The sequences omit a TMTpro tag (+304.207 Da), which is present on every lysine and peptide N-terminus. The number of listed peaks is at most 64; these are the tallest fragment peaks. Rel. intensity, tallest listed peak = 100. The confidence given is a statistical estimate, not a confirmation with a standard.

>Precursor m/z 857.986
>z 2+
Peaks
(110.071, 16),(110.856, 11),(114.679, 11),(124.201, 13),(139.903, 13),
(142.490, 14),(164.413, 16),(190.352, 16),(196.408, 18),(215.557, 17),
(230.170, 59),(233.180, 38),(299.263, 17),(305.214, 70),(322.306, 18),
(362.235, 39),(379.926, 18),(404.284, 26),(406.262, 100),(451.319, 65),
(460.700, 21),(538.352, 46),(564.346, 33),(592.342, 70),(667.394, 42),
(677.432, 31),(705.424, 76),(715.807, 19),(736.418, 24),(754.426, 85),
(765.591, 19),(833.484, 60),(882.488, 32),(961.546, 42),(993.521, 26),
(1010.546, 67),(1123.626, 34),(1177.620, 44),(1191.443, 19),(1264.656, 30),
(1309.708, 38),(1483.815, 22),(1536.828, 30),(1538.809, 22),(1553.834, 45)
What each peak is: b1+ 406.262, y4+ 754.426, b3+ 705.424, whole tag 305.214, b2+ 592.342, y6+ 1010.546, y1+ 451.319, b4+ 833.484, y2+ 538.352, b7+ 1177.620, b5+ 961.546, y3+ 667.394, y8+ 1309.708, y7+ 1123.626, a2+ 564.346, y5+ 882.488, a3+ 677.432, b8+ 1264.656, y6-NH3+ 993.521, y4-H2O+ 736.418
Shortlist: {"TWIQQSESK": 0.99}
Calculated mass: 1713.9547 Da

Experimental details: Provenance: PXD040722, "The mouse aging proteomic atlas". This one is from Mus musculus. Proteins were proteolysed with trypsin. MS/MS acquired on Orbitrap Fusion Lumos.